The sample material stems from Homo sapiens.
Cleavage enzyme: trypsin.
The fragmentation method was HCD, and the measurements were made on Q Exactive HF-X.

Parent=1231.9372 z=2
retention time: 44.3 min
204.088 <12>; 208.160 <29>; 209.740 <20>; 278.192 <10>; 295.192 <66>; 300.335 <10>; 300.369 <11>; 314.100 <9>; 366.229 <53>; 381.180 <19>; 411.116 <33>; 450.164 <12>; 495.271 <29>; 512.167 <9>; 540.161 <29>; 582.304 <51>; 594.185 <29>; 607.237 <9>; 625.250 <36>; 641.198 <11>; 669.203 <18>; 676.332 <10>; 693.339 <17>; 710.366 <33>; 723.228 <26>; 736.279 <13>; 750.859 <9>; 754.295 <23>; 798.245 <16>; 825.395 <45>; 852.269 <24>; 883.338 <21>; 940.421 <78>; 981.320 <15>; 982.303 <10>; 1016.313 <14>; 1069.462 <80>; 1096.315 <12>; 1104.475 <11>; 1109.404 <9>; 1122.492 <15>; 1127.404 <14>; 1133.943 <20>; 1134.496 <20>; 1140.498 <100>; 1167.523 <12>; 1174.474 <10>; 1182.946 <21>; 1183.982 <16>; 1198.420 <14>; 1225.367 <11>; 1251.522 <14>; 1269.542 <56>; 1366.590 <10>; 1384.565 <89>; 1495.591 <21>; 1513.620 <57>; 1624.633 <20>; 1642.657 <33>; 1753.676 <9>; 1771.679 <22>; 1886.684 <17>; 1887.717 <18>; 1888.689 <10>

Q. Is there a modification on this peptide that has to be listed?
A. Yes, the peptide is modified: phosphorylation on S2, phosphorylation on S3 and a SILAC label on K21.

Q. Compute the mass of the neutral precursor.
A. 2461.860 Da, where the mass equals 2 times (m/z − 1.00728).

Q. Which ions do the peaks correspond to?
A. 1140.498 y11, 1384.565 y13, 1069.462 y10, 940.421 y9, 295.192 y3, 1513.620 y14, 1269.542 y12, 366.229 y4, 582.304 y6, 825.395 y8, 1642.657 y15, 710.366 y7, 208.160 y2, 495.271 y5, 594.185 b5-H3PO4, 723.228 b6-H3PO4, 852.269 b7-H3PO4, 1771.679 y16, 1182.946 p-H3PO4++, 1495.591 y14-H2O, 1624.633 y15-H2O, 693.339 y7-NH3, 1122.492 y11-H2O, 981.320 b8-H3PO4, 1251.522 y12-H2O, 1225.367 b10-H3PO4, 1753.676 y16-H2O

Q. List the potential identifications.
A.
  LS[Phospho]S[Phospho]EDEEEDEAEDDQSEASGK[Label:2H(4)] 0.90